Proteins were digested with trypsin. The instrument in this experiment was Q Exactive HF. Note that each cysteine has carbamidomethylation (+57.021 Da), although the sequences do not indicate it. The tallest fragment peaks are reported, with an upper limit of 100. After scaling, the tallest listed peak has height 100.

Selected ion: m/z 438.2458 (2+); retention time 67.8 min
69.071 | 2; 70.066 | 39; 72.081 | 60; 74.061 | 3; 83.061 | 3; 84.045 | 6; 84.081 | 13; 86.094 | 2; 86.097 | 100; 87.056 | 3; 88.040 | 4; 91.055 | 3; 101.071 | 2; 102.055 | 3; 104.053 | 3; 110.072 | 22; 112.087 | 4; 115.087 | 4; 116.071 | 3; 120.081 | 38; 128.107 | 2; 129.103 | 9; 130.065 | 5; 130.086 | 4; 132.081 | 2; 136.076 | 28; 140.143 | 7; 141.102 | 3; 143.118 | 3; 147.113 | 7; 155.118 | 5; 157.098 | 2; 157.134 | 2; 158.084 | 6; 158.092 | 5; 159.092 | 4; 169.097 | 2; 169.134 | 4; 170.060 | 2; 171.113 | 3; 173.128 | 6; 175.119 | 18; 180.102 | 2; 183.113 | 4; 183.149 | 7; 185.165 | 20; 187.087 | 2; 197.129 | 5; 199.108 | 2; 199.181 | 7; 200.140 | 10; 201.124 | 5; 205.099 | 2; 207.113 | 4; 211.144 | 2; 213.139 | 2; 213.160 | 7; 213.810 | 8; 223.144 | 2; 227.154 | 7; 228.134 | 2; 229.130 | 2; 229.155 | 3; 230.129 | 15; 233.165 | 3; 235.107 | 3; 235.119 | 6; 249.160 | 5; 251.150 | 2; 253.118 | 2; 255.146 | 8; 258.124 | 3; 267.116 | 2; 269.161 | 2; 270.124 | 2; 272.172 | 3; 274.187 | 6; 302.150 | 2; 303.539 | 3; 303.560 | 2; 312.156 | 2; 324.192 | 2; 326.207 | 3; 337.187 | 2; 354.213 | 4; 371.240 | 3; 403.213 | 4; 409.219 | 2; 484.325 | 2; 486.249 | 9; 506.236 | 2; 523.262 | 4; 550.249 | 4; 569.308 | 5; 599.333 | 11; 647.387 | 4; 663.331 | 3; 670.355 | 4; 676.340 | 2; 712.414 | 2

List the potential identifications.
VLIM[Oxidation]MPR
Posterior probability: 95%

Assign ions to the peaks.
[(175.12, "y(1)"), (272.17, "y(2)"), (403.21, "y(3)"), (550.25, "y(4)"), (663.33, "y(5)"), (213.16, "b(2)"), (158.09, "y(1)-NH3"), (255.15, "y(2)-NH3"), (486.25, "y(4)-CH4SO"), (267.12, "y(4)-NH3 2+"), (599.33, "y(5)-CH4SO"), (712.41, "y(6)-CH4SO"), (185.17, "a(2)"), (70.07, "P immonium"), (72.08, "V immonium"), (86.10, "L/I immonium"), (104.05, "M immonium"), (112.09, "R-NH3 immonium")]